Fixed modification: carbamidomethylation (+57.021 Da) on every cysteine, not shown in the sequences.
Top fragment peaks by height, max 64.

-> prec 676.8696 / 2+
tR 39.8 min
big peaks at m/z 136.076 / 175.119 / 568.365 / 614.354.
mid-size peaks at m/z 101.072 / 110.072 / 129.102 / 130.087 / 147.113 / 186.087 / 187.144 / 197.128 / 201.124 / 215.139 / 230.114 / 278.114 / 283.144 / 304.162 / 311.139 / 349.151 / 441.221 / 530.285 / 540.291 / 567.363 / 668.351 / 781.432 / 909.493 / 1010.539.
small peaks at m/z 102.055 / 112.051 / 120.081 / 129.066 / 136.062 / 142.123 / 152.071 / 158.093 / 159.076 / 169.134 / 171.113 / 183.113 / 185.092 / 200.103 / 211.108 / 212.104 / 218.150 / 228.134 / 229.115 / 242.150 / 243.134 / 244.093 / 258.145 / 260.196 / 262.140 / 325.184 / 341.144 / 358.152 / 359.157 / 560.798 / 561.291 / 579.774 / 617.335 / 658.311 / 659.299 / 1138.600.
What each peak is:
175.119,y1
304.162,y2
441.221,y3
540.291,y4
668.351,y5
781.432,y6
909.493,y7
1010.539,y8
1138.600,y9
215.139,b2
158.093,y1-NH3
560.798,y9-H2O++
561.291,y9-NH3++
197.128,b2-H2O
325.184,b3-H2O
187.144,a2
101.072,immonium Q
102.055,immonium E
110.072,immonium H
Proposed sequence: LTQTQLQVHER, 0.99
Modifications: none; Monoisotopic mass: 1351.7208 Da; Mass error: +2.8 ppm; Share of listed intensity explained: 34%; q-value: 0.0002; Protein match: Eukaryotic translation initiation factor 3 subunit F (eif-3.F, Q18967); Taxon: Caenorhabditis elegans; Observed mass: 1351.725 Da; Stretches of unproven order: L1-T2

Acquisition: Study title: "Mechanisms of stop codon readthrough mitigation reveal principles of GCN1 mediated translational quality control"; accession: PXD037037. The study's record names Caenorhabditis elegans and Homo sapiens. Digest: trypsin. Mass spectrometer Q Exactive HF, fragmentation HCD.